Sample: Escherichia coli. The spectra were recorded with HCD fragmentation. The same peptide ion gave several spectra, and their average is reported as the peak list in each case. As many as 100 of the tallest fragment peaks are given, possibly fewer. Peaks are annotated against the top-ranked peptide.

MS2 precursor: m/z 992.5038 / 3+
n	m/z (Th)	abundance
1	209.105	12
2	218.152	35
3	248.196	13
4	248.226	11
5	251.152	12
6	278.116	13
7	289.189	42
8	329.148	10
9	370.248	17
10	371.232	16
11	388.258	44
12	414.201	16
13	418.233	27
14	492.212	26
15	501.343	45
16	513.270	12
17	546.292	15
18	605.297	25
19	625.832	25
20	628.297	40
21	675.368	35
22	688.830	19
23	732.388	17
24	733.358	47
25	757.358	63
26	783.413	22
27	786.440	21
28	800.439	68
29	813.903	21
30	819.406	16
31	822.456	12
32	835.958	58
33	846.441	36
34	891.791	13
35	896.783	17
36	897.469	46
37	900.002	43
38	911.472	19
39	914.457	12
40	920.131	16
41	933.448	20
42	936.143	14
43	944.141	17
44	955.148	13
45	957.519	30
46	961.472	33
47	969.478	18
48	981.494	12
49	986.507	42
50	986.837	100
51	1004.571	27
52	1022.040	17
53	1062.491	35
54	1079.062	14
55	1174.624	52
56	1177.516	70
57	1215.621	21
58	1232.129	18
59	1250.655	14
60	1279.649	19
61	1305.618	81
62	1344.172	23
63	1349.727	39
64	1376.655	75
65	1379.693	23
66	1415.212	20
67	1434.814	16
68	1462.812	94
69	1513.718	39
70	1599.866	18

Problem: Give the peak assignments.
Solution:
mz,ion
218.152,y2 +AK
289.189,y3 +A
418.233,y4 +E
546.292,y5 +Q
819.406,y7 +SW
933.448,y8 +N
1062.491,y9 +E
1177.516,y10 +D
1305.618,y11 +K
1376.655,y12 +A
688.830,y12^2
1513.718,y13 +H
757.358,y13^2
813.903,y14^2 +I
1174.624,y21^2
1232.129,y22^2 +D
897.469,y24^3 +QV
414.201,b4
513.270,b5 +V
628.297,b6 +D
969.478,b9 +GQR
1250.655,b12 +PLA
625.832,b12^2
1349.727,b13 +V
675.368,b13^2
1462.812,b14 +I
1599.866,b15 +H
800.439,b15^2
835.958,b16^2 +A
900.002,b17^2 +K
957.519,b18^2 +D
1022.040,b19^2 +E
1079.062,b20^2 +N
1215.621,b22^2 +SW
1279.649,b23^2 +Q
1344.172,b24^2 +E
1379.693,b25^2 +A
1415.212,b26^2 +A
1434.814,a14
986.507,precursor-H2O^3
986.837,precursor-NH3^3
209.105,internal-HA
251.152,internal-IH
329.148,internal-QEA

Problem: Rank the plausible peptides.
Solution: LGDQVDGQRPLAVIHAKDENSWQEAAK (prob. 99%)